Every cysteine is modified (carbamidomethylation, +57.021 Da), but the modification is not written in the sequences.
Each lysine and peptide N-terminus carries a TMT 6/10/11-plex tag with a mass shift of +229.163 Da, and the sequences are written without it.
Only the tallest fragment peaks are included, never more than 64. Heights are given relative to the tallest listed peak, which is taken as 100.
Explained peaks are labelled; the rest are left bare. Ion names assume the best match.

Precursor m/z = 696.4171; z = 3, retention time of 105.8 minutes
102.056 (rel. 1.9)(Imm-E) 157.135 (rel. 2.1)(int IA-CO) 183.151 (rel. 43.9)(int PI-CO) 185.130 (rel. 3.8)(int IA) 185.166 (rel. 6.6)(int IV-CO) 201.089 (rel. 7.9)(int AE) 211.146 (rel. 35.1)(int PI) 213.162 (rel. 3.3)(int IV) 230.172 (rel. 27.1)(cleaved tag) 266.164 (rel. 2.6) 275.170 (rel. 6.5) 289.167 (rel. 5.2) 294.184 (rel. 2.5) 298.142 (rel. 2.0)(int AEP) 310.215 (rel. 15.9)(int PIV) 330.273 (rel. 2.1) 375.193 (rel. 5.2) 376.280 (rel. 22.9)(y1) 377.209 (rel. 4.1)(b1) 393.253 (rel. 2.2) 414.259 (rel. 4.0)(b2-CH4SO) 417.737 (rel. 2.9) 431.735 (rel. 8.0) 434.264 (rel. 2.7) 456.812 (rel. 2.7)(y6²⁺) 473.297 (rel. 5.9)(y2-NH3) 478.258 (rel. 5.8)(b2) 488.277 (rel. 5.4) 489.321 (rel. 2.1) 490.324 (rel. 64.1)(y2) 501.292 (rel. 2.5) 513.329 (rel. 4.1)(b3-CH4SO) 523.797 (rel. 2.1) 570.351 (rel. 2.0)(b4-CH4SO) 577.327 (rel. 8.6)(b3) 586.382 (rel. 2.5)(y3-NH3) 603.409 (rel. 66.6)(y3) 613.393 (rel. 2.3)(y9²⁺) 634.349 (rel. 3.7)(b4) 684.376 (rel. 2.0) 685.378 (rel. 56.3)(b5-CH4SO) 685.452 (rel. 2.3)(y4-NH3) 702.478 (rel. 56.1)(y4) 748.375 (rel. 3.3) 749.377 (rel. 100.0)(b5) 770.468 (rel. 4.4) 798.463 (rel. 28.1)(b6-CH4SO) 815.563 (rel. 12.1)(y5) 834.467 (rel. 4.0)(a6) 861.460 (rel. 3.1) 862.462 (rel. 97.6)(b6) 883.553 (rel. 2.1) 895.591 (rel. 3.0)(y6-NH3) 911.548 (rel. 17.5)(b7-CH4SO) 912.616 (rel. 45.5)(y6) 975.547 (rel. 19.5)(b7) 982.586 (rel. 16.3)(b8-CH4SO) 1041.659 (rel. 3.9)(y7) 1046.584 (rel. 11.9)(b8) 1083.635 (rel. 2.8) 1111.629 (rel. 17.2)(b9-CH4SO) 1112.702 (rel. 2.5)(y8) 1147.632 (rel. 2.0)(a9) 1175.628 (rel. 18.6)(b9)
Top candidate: M[Oxidation]TVGDIIAEPIVINK
ID confidence: 99%
PTMs: oxidation on M1
Theoretical neutral mass: 2086.2114 Da
Bonds covered: 14 of 14
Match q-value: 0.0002
From protein: Oligopeptide/dipeptide ABC transporter, ATPase subunit (Dhaf_0457, B8G201)
Position in protein: 109-123
Measured neutral mass: 2086.229 Da

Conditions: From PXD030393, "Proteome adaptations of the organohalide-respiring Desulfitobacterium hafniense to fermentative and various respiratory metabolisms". The biological source of the sample is Desulfitobacterium hafniense DCB-2. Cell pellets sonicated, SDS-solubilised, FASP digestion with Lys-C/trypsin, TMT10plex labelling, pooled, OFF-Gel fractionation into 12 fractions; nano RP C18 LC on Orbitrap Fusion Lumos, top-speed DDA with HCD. Experimental condition: strain: DCB-2; material: cells; extract: OFF-Gel peptide fraction; fraction: 02. Protease: trypsin. How were the spectra acquired? On Orbitrap Fusion Lumos, using HCD.